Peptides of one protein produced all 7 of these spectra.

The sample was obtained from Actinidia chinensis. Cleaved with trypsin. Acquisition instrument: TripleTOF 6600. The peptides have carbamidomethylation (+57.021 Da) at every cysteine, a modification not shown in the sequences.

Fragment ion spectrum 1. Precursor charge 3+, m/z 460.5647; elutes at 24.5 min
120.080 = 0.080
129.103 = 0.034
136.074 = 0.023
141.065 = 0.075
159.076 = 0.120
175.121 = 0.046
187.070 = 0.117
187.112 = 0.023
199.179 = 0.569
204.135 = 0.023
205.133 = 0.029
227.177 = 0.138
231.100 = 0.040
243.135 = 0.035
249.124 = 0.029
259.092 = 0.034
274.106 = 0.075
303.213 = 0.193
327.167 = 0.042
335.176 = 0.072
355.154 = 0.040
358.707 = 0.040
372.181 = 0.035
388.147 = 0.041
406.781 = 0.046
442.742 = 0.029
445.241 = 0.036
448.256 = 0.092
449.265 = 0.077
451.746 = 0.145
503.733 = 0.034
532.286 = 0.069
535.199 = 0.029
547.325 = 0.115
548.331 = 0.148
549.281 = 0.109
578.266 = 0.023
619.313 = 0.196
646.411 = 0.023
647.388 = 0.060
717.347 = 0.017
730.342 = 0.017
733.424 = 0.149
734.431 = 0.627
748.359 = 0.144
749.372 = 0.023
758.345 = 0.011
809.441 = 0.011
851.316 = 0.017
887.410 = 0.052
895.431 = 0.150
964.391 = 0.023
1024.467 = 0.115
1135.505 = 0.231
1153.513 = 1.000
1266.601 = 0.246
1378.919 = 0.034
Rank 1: LLEEFESGGDKR (very strong)
Fragment annotation: immonium F = 120.080; y1 = 175.121; a2 = 199.179; b2 = 227.177; EE-CO internal = 231.100; LE internal = 243.135; EE internal = 259.092; y2 = 303.213; y9-H2O 2+ = 503.733; y5 = 532.286; y6 = 619.313; y7-H2O = 730.342; y7 = 748.359; b8-H2O = 887.410; y8 = 895.431; y9 = 1024.467; y10-H2O = 1135.505; y10 = 1153.513; y11 = 1266.601
Probable second peptide in the scan: GESVVLMGK (2+), giving b2 = 187.070; y2 = 204.135; b3 = 274.106; y3 = 335.176; y4 = 448.256; y5 = 547.325; y7 = 733.424

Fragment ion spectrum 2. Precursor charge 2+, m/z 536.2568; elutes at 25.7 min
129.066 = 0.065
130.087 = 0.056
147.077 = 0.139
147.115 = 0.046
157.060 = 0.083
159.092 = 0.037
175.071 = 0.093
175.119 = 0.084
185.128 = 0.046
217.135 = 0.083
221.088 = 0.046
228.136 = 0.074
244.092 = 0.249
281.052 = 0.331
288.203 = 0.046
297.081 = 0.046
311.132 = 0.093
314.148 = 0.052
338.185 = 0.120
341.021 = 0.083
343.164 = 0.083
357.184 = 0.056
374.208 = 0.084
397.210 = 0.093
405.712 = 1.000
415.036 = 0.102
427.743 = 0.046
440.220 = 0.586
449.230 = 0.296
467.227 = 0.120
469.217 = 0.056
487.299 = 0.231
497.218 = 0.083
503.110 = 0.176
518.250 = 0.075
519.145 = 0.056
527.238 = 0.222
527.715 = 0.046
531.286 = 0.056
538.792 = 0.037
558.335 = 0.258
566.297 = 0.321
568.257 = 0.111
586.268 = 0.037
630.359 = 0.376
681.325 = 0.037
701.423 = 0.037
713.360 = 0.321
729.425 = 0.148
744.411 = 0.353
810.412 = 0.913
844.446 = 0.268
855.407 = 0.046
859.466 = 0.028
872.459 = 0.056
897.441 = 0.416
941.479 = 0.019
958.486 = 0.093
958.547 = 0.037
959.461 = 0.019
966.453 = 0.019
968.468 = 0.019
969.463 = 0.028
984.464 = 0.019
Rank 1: SSSPFVEYR (very strong)
Fragment annotation: a2 = 147.077; b2-H2O = 157.060; b2 = 175.071; y1 = 175.119; b3-H2O = 244.092; y2 = 338.185; y5 2+ = 357.184; y6 2+ = 405.712; y7-H2O 2+ = 440.220; y7 2+ = 449.230; y3 = 467.227; y4 = 566.297; y5 = 713.360; y6 = 810.412; y7 = 897.441; y8-H2O = 966.453; y8 = 984.464

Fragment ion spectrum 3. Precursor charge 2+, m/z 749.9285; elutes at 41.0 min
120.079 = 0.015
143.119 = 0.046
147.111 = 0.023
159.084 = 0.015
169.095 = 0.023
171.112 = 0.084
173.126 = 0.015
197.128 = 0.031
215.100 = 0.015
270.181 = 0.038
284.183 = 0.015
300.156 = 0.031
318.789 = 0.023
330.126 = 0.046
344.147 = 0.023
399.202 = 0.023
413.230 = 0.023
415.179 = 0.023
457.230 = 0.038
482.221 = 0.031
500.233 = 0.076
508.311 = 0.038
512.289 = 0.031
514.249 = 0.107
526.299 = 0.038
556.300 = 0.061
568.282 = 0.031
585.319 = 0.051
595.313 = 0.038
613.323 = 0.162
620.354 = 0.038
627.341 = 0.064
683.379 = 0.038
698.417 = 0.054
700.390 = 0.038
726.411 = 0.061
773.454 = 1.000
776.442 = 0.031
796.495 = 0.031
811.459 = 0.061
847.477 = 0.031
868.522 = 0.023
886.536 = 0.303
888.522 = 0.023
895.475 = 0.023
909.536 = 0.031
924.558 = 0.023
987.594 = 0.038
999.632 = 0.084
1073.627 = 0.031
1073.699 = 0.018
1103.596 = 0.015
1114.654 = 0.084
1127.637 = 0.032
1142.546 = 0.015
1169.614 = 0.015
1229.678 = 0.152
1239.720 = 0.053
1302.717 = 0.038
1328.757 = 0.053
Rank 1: AVVDDILPPAFLTK (very strong)
Fragment annotation: immonium F = 120.079; a2 = 143.119; y1 = 147.111; b2 = 171.112; b3 = 270.181; VDD internal = 330.126; DDI internal = 344.147; DDIL internal = 457.230; b5-H2O = 482.221; b5 = 500.233; y4 = 508.311; PPAFL internal = 526.299; a6 = 585.319; b6-H2O = 595.313; b6 = 613.323; b7 = 726.411; y7 = 773.454; y8-H2O = 868.522; y8 = 886.536; y9 = 999.632; y10 = 1114.654; y11 = 1229.678; y12 = 1328.757

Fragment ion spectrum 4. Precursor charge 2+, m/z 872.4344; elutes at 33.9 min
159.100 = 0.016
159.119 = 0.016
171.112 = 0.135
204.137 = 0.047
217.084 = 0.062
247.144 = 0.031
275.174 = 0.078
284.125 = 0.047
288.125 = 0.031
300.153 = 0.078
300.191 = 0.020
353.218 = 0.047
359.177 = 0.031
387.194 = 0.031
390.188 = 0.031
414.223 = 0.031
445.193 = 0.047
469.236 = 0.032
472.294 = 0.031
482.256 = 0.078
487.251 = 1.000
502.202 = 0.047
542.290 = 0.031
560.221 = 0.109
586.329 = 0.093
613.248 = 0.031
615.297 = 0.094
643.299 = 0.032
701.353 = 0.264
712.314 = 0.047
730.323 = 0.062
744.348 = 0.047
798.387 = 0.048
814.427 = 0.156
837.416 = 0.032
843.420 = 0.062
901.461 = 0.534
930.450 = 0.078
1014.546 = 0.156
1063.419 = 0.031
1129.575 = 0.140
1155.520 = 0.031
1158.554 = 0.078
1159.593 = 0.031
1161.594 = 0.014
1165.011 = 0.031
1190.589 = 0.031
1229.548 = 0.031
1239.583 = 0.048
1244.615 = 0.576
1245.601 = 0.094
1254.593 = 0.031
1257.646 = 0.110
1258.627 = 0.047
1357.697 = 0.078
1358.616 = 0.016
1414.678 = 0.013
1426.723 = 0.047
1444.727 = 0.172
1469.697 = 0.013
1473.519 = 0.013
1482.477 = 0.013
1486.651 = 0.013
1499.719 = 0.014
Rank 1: VAESLDDLSLDVPDAGK (very strong)
Fragment annotation: b2 = 171.112; y2 = 204.137; ES internal = 217.084; y3 = 275.174; PDA internal = 284.125; b3 = 300.153; b4 = 387.194; ESLD internal = 445.193; y5-H2O = 469.236; b5-H2O = 482.256; y5 = 487.251; y6 = 586.329; b6 = 615.297; y7 = 701.353; b7-H2O = 712.314; b7 = 730.323; y8 = 814.427; b8 = 843.420; y9 = 901.461; b9 = 930.450; y10 = 1014.546; y11 = 1129.575; b11 = 1158.554; y12 = 1244.615; y13 = 1357.697; y14-H2O = 1426.723; y14 = 1444.727; b14 = 1469.697

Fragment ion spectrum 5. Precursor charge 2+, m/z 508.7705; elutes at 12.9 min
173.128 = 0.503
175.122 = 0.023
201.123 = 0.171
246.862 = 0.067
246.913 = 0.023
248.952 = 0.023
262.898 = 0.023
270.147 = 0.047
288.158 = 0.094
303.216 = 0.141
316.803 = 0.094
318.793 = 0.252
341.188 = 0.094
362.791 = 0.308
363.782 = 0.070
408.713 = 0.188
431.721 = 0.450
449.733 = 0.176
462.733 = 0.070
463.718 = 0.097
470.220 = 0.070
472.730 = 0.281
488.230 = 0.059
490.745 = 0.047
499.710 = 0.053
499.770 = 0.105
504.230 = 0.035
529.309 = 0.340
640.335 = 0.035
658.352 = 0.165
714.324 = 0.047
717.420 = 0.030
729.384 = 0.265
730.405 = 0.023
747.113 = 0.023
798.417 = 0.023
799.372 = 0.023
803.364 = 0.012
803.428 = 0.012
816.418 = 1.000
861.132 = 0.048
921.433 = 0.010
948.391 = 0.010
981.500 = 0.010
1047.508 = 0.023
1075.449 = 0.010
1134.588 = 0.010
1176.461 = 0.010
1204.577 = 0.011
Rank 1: SLSAEPEKR (very strong)
Fragment annotation: a2 = 173.128; y1 = 175.122; b2 = 201.123; b3-H2O = 270.147; b3 = 288.158; y2 = 303.216; b4-H2O = 341.188; y7 2+ = 408.713; b5-H2O = 470.220; b5 = 488.230; precursor-H2O 2+ = 499.770; y4 = 529.309; y5-H2O = 640.335; y5 = 658.352; b7 = 714.324; y6 = 729.384; y7-H2O = 798.417; y7 = 816.418

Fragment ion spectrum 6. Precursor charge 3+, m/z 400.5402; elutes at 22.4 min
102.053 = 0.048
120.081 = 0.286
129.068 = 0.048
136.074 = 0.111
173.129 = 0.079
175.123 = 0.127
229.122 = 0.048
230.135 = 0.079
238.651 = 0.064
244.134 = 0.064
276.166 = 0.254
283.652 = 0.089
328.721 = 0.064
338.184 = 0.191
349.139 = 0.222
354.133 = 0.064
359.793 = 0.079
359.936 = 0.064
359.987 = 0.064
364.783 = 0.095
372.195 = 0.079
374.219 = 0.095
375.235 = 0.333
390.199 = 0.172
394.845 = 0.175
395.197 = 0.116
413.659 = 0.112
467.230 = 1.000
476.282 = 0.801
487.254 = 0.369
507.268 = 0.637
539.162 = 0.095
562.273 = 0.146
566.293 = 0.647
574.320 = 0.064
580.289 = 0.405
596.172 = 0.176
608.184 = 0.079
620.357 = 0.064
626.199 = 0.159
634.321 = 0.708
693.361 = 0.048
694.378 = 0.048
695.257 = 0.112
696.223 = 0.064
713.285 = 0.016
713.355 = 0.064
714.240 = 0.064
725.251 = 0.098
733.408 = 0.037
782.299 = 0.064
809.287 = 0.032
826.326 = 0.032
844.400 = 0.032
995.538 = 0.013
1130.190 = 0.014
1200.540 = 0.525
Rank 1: KSSSPFVEYR (very strong)
Fragment annotation: immonium F = 120.081; immonium Y = 136.074; y1 = 175.123; b5 2+ = 244.134; y4 2+ = 283.652; y2 = 338.184; b4-H2O = 372.195; b4 = 390.199; y3 = 467.230; b5 = 487.254; y4 = 566.293; b6 = 634.321; y5 = 713.355

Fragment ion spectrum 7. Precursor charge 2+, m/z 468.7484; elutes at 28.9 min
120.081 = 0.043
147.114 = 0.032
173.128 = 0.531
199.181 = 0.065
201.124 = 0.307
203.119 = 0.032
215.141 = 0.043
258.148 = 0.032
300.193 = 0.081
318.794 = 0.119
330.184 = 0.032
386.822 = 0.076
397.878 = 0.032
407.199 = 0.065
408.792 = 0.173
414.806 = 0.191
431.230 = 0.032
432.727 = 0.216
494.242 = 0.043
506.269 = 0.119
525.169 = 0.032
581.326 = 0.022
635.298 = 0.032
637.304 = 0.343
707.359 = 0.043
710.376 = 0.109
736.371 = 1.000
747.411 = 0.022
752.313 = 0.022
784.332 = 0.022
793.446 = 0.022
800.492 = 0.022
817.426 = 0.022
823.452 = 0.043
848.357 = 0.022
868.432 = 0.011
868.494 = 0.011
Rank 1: SLVMVMEK (very strong)
Fragment annotation: y1 = 147.114; a2 = 173.128; b2 = 201.124; y2-H2O = 258.148; b3 = 300.193; VMV internal = 330.184; y3 = 407.199; b4 = 431.230; y4 = 506.269; y5 = 637.304; y6 = 736.371

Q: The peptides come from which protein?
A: Programmed cell death protein (CEY00_Acc23993, A0A2R6Q0T9).

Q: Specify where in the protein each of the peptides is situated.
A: KSSSPFVEYR (131-140), SSSPFVEYR (132-140), AVVDDILPPAFLTK (243-256), SLSAEPEKR (420-428), LLEEFESGGDKR (613-624), SLVMVMEK (646-653), VAESLDDLSLDVPDAGK (683-699).

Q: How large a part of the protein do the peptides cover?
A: 10%, that is 70 of 733 residues.